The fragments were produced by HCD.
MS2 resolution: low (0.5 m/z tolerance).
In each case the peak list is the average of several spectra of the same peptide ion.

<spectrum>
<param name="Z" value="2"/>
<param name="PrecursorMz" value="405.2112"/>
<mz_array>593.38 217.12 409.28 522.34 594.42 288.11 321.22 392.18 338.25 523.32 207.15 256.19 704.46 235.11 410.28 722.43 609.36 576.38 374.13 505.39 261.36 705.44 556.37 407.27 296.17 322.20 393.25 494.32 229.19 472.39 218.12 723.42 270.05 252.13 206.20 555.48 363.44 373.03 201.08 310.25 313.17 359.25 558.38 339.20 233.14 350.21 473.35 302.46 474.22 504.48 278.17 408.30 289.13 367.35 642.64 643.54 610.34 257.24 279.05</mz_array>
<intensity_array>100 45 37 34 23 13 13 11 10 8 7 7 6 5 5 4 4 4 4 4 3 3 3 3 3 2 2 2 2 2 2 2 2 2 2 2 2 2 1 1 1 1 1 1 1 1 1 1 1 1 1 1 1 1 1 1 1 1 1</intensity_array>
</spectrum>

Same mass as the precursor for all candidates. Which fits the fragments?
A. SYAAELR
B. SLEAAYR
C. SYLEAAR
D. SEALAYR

Choose D, SEALAYR. b and y ions matched: 5 for A, 6 for B, 1 for C and 9 for D.

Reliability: 0.99
Peak identities: b2 = 217.12; b3 = 288.11; y2-NH3 = 321.22; y2 = 338.25; y3-NH3 = 392.18; y3-NH3 iso1 = 393.25; y3 = 409.28; y3 iso1 = 410.28; b5 = 472.39; y4-NH3 = 505.39; y4 = 522.34; y4 iso1 = 523.32; y5-NH3 = 576.38; y5 = 593.38; y5 iso1 = 594.42; y6-H2O = 704.46; y6 = 722.43; y6 iso1 = 723.42